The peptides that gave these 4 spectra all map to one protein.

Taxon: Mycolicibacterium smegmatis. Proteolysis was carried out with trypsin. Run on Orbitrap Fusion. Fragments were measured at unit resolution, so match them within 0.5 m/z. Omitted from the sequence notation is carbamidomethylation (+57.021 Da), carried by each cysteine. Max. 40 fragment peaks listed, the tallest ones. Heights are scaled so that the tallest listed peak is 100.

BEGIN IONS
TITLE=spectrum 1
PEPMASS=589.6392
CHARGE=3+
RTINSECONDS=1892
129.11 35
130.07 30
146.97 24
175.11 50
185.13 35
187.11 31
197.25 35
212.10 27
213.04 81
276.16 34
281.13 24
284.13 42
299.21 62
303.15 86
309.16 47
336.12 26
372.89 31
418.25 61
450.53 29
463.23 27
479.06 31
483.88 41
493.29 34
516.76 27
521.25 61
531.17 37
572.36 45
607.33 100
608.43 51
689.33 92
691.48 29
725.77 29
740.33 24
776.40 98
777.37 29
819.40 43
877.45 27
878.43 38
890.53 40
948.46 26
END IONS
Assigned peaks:
| m/z | ion |
|---|---|
| 175.11 | y1 +R |
| 303.15 | y3 +GA |
| 418.25 | y4 +D |
| 531.17 | y5 +L |
| 689.33 | y7 +TG |
| 776.40 | y8 +S |
| 877.45 | y9 +T |
| 948.46 | y10 +A |
| 299.21 | b3 +KGL |
| 493.29 | b5 +PP |
| 607.33 | b6 +N |
| 819.40 | b8 +PD |
| 890.53 | b9 +A |
| 725.77 | y15-18^2+ |
| 281.13 | b3-18 |
| 608.43 | b6 isotope |
| 777.37 | y8 isotope |
Possible sequences:
  KGLPPNPDATSTGLDGAR, confident

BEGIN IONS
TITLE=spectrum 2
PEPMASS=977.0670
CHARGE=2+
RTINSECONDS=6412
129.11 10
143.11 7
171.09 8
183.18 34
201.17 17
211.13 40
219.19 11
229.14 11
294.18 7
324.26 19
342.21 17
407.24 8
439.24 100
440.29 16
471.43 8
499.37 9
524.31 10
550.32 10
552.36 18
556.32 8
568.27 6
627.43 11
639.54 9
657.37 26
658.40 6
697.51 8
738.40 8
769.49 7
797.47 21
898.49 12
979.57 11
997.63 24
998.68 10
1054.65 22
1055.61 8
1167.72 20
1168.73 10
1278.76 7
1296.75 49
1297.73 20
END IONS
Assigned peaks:
| m/z | ion |
|---|---|
| 219.19 | y2 +LS |
| 657.37 | y6 |
| 499.37 | b5 |
| 627.43 | b6 +Q |
| 797.47 | b8 +GL |
| 898.49 | b9 +T |
| 997.63 | b10 +V |
| 1054.65 | b11 +G |
| 1167.72 | b12 +I |
| 1296.75 | b13 +E |
| 697.51 | b14^2+ +P |
| 201.17 | y2-18 |
| 979.57 | b10-18 |
| 1278.76 | b13-18 |
| 471.43 | a5 |
| 769.49 | a8 |
| 658.40 | y6 isotope |
| 998.68 | b10 isotope |
| 1168.73 | b12 isotope |
| 1297.73 | b13 isotope |
Possible sequences:
  KISGLQGLTVGIEPLLDLS, confident

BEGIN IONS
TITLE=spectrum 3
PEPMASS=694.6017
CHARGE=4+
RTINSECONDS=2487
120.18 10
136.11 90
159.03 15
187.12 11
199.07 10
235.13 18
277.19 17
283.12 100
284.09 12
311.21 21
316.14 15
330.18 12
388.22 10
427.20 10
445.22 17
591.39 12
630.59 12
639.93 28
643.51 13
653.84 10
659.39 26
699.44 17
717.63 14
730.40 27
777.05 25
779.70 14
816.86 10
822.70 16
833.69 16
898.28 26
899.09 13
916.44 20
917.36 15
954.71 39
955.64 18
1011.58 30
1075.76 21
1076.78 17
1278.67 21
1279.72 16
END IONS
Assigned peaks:
| m/z | ion |
|---|---|
| 159.03 | y3^2+ +AAR |
| 659.39 | y7 |
| 330.18 | y7^2+ |
| 730.40 | y8 +A |
| 916.44 | y10 +AD |
| 591.39 | y12^2+ +HK |
| 1278.67 | y13 +P |
| 639.93 | y13^2+ |
| 427.20 | y13^3+ |
| 777.05 | y15^2+ +HH |
| 833.69 | y16^2+ +L |
| 898.28 | y17^2+ +E |
| 954.71 | y18^2+ +I |
| 1075.76 | y20^2+ +EI |
| 717.63 | y20^3+ |
| 779.70 | y22^3+ +SV |
| 822.70 | y23^3+ +E |
| 311.21 | b2 +YF |
| 699.44 | y14-18^2+ |
| 283.12 | a2 |
| 120.18 | imm. F |
| 136.11 | imm. Y |
| 1279.72 | y13 isotope |
Possible sequences:
  YFESVEIIELHHPHKADAPSGTAAR, confident

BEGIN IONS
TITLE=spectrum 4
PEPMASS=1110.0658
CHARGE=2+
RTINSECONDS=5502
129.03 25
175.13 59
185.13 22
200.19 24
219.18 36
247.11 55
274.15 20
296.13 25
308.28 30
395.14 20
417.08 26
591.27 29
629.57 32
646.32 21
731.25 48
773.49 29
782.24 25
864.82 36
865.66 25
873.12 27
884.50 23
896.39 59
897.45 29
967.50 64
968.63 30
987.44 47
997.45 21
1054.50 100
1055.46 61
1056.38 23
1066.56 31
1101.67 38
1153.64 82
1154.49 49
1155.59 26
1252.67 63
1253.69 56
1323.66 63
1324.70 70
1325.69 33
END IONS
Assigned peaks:
| m/z | ion |
|---|---|
| 175.13 | y1 +R |
| 591.27 | y4 +TWE |
| 896.39 | y7 +TGF |
| 997.45 | y8 +T |
| 1054.50 | y9 +G |
| 1153.64 | y10 +V |
| 1252.67 | y11 +V |
| 1323.66 | y12 +A |
| 731.25 | y13^2+ +H |
| 873.12 | y16^2+ +NGI |
| 987.44 | y18^2+ +ID |
| 247.11 | b2 +FV |
| 646.32 | b6 |
| 967.50 | b9 +IHA |
| 1066.56 | b10 +V |
| 219.18 | a2 |
| 897.45 | y7 isotope |
| 968.63 | b9 isotope |
| 1055.46 | y9 isotope |
| 1154.49 | y10 isotope |
| 1253.69 | y11 isotope |
Possible sequences:
  FVIDNGIHAVVGTTGFTWER, confident

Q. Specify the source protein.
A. 4-hydroxy-tetrahydrodipicolinate reductase (dapB, A0QVR3).

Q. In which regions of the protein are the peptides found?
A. FVIDNGIHAVVGTTGFTWER (64-83), YFESVEIIELHHPHKADAPSGTAAR (122-146), KGLPPNPDATSTGLDGAR (156-173), KISGLQGLTVGIEPLLDLS (227-245).

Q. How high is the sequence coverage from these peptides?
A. 33% of the sequence (82 out of 245 residues).